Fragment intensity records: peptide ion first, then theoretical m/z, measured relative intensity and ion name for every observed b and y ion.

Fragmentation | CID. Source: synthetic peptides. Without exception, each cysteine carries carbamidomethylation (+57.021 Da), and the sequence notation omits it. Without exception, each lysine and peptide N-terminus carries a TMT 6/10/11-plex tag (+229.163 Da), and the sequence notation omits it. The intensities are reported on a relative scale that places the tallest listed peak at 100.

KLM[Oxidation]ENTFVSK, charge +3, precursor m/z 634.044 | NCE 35
<pre>
350.760 [17] b2++
376.276 [25] y1+
463.308 [100] y2+
488.799 [17] b4++
545.820 [33] b5++
562.376 [92] y3+
587.428 [17] b1+
596.344 [33] b6++
669.878 [83] b7++
709.445 [67] y4+
719.412 [75] b8++
762.928 [17] b9++
810.492 [25] y5+
924.535 [25] y6+
</pre>

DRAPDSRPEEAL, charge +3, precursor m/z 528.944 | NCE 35
<pre>
203.139 [1] y2+
251.153 [8] b2++
286.671 [2] b3++
335.198 [1] b4++
345.197 [6] b1+
357.693 [1] y6++
392.711 [100] b5++
436.227 [2] b6++
461.224 [32] y4+
507.249 [4] y9++
514.278 [7] b7++
558.277 [3] y5+
620.818 [8] y11++
627.325 [3] b9++
669.388 [5] b4+
691.847 [3] b10++
714.378 [7] y6+
727.365 [3] b11++
784.415 [3] b5+
801.410 [43] y7+
1013.490 [3] y9+
1084.527 [2] y10+
</pre>

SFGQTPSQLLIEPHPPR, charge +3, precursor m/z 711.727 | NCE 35
<pre>
253.645 [1] y4++
272.172 [2] y2+
302.172 [14] y5++
317.202 [4] b1+
366.693 [6] y6++
369.224 [64] y3+
423.235 [7] y7++
464.271 [5] b2+
479.777 [9] y8++
506.283 [7] y4+
521.292 [5] b3+
536.319 [6] y9++
600.348 [7] y10++
603.336 [100] y5+
643.864 [2] y11++
649.351 [30] b4+
692.391 [32] y12++
732.379 [67] y6+
742.915 [4] y13++
750.398 [95] b5+
806.944 [4] y14++
835.455 [4] y15++
845.463 [81] y7+
847.451 [9] b6+
882.978 [94] b14++
908.989 [9] y16++
931.504 [5] b15++
934.483 [9] b7+
958.547 [46] y8+
980.031 [5] b16++
1062.542 [25] b8+
1071.631 [15] y9+
1175.626 [17] b9+
1199.690 [2] y10+
1286.722 [1] y11+
1288.710 [11] b10+
1383.774 [2] y12+
1401.794 [7] b11+
1530.837 [15] b12+
</pre>

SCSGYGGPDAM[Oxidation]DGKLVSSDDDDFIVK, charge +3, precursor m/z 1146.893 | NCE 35
<pre>
376.276 [10] y1+
475.344 [10] y2+
735.497 [35] y4+
784.350 [10] b5+
841.371 [5] b6+
850.524 [25] y5+
898.393 [15] b7+
929.429 [10] b14++
965.551 [25] y6+
985.971 [5] b15++
998.554 [100] y14++
1035.505 [25] b16++
1056.067 [5] y15++
1079.021 [10] b17++
1080.578 [25] y7+
1110.472 [65] b9+
1129.585 [10] y16++
1165.104 [20] y17++
1180.051 [25] b19++
1181.509 [10] b10+
1195.604 [5] y8+
1237.564 [25] b20++
1271.143 [5] y19++
1282.636 [10] y9+
1295.078 [25] b21++
1328.545 [10] b11+
1352.591 [40] b22++
1369.668 [20] y10+
1426.126 [10] b23++
1443.572 [60] b12+
1468.737 [10] y11+
1482.668 [10] b24++
1500.593 [10] b13+
1532.202 [20] b25++
1581.821 [5] y12+
</pre>

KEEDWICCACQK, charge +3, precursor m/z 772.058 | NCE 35
<pre>
332.686 [2] y3++
358.739 [5] b2++
376.276 [12] y1+
423.260 [7] b3++
448.220 [1] y5++
480.774 [100] b4++
504.334 [11] y2+
528.235 [9] y6++
573.813 [38] b5++
584.777 [1] y7++
587.428 [2] b1+
630.355 [43] b6++
664.365 [32] y3+
710.371 [15] b7++
716.471 [1] b2+
735.402 [21] y4+
790.386 [15] b8++
825.905 [11] b9++
845.513 [2] b3+
895.433 [19] y5+
905.920 [10] b10++
960.540 [9] b4+
969.949 [6] b11++
1055.463 [30] y6+
1146.620 [6] b5+
1168.547 [4] y7+
1259.704 [9] b6+
1354.627 [18] y8+
1469.654 [1] y9+
</pre>